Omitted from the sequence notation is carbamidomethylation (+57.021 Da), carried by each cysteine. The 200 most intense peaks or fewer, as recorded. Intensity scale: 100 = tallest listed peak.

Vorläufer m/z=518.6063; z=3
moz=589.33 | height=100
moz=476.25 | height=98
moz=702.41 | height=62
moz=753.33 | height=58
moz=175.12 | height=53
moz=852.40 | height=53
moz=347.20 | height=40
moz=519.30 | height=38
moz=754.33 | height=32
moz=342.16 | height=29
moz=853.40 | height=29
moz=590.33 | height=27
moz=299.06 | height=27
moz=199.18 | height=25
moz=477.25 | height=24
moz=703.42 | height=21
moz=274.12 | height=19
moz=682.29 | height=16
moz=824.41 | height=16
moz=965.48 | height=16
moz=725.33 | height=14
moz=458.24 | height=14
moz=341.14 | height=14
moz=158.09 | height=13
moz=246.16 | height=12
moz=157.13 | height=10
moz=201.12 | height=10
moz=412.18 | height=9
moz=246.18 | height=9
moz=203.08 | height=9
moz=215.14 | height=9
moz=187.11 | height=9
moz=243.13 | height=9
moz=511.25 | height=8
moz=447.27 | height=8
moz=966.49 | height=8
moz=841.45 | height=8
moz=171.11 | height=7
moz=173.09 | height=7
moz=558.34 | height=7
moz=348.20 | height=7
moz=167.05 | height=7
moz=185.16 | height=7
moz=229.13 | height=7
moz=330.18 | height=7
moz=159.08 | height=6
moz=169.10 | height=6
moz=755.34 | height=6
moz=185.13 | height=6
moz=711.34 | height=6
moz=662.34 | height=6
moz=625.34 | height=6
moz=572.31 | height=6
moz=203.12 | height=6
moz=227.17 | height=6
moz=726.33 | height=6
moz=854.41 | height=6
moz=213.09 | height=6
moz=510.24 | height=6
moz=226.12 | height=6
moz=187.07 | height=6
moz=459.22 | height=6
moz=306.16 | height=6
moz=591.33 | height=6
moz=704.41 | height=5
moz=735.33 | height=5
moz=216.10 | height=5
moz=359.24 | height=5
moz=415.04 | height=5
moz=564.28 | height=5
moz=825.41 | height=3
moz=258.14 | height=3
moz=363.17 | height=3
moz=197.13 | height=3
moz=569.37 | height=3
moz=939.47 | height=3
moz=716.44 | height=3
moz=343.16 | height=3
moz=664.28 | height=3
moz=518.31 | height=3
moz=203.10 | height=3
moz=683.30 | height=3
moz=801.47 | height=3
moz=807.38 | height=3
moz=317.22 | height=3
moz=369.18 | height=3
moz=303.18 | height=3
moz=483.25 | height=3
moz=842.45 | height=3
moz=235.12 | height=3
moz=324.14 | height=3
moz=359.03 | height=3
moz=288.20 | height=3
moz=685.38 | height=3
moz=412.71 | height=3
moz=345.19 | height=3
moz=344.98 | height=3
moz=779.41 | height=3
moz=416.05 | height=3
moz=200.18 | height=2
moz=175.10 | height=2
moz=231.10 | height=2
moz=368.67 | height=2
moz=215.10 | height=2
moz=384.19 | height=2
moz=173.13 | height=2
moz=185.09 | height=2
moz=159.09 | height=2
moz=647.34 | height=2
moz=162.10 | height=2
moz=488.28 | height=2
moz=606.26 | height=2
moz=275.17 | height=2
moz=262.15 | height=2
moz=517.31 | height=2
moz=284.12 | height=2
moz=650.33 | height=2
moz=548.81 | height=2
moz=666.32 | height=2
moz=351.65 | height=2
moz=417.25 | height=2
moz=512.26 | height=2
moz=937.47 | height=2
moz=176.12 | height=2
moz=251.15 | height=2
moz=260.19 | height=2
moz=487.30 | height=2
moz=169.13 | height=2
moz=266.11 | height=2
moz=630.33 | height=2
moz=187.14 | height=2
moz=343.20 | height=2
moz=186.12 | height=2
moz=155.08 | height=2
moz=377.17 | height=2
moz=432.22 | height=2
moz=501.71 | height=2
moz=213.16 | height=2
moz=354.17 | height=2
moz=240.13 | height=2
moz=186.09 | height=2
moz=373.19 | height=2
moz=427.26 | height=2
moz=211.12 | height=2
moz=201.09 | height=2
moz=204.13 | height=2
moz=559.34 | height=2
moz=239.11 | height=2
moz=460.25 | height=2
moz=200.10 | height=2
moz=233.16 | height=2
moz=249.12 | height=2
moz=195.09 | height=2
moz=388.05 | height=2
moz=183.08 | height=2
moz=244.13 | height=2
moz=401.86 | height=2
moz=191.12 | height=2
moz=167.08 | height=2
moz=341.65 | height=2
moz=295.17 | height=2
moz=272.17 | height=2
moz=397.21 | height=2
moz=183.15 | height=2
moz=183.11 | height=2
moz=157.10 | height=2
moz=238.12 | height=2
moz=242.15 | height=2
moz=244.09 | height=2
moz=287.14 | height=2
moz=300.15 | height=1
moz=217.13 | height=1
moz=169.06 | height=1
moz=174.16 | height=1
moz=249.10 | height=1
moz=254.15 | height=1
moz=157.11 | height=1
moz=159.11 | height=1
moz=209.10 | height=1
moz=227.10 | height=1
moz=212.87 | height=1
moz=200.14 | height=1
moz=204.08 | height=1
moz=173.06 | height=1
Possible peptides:
- FGHPAGDAVLIETAR (99%)
Elemental formula: C69H108N20O21
Calculated mass: 1552.7998 Da
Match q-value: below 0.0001
Protein match: diguanylate cyclase (SPO2753, Q5LPU6)
Protein positions: 339-353
Organism: Ruegeria pomeroyi
Precursor neutral mass: 1552.797 Da
Residues the ladder does not order: F1-H3, P4-A5, G6-D7
Labelled peaks: 175.12 -> y1; 246.16 -> y2; 347.20 -> y3; 476.25 -> y4; 589.33 -> y5; 295.17 -> y5^2; 702.41 -> y6; 801.47 -> y7; 342.16 -> b3; 510.24 -> b5; 682.29 -> b7; 753.33 -> b8; 377.17 -> b8^2; 852.40 -> b9; 965.48 -> b10; 157.11 -> y1-18; 158.09 -> y1-17; 229.13 -> y2-17; 330.18 -> y3-17; 458.24 -> y4-18; 459.22 -> y4-17; 572.31 -> y5-17; 324.14 -> b3-18; 664.28 -> b7-18; 735.33 -> b8-18; 725.33 -> a8; 824.41 -> a9; 155.08 -> int(TA-18); 159.08 -> int(DA-28); 169.10 -> int(PA); 171.11 -> int(AV); 173.06 -> int(GD); 173.09 -> int(TA); 185.16 -> int(VL-28); 187.07 -> int(DA); 195.09 -> int(GH); 199.18 -> int(LI-28); 203.10 -> int(ET-28); 213.09 -> int(ET-18); 213.16 -> int(VL); 215.14 -> int(IE-28); 226.12 -> int(PAG); 227.17 -> int(LI); 231.10 -> int(ET); 235.12 -> int(HP); 243.13 -> int(IE); 244.09 -> int(AGD); 306.16 -> int(HPA); 341.14 -> int(PAGD); 343.16 -> int(GDAV); 412.18 -> int(PAGDA); 511.25 -> int(PAGDAV); 176.12 -> y1 iso1; 200.18 -> int(LI-28) iso1; 348.20 -> y3 iso1; 477.25 -> y4 iso1; 512.26 -> int(PAGDAV) iso1; 590.33 -> y5 iso1; 591.33 -> y5 iso2; 683.30 -> b7 iso1; 703.42 -> y6 iso1; 704.41 -> y6 iso2; 726.33 -> a8 iso1; 754.33 -> b8 iso1; 755.34 -> b8 iso2; 825.41 -> a9 iso1; 853.40 -> b9 iso1; 854.41 -> b9 iso2; 966.49 -> b10 iso1

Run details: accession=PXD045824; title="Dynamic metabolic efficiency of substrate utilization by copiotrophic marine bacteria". The study's record names Alteromonas macleodii and Ruegeria pomeroyi DSS-3. For digestion, trypsin was used. The measurements were made on Orbitrap Fusion.